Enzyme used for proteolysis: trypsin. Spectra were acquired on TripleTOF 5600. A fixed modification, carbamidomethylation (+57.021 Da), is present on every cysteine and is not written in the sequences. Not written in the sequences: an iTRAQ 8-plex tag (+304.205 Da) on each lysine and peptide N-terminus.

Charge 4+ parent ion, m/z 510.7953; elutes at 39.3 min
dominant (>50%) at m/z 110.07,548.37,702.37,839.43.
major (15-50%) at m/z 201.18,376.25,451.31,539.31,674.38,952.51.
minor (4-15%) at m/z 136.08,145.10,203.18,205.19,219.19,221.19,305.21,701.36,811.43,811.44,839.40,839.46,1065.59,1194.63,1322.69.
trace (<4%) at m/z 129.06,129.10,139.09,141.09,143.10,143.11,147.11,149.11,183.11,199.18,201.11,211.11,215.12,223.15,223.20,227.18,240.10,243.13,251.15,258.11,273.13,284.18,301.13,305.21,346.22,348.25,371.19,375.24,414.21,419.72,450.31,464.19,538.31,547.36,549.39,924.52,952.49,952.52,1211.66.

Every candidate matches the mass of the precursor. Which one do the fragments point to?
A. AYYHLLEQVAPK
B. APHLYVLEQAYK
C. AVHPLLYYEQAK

Answer: A

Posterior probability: 99%
Peak assignments: y1 = 451.31, y2 = 548.37, b1 = 376.25, b2 = 539.31, b3 = 702.37, b4 = 839.43, b5 = 952.52, b6 = 1065.59, b7 = 1194.63, b8 = 1322.69, a1 = 348.25, a3 = 674.38, a4 = 811.43, a5 = 924.52, internal HL-CO = 223.15, internal EQ-H2O = 240.10, internal LE = 243.13, internal HL = 251.15, internal EQ = 258.11, internal YH-CO = 273.13, internal YH = 301.13, internal YHL = 414.21, internal YYH = 464.19, immonium H = 110.07, immonium Y = 136.08, tag ion = 305.21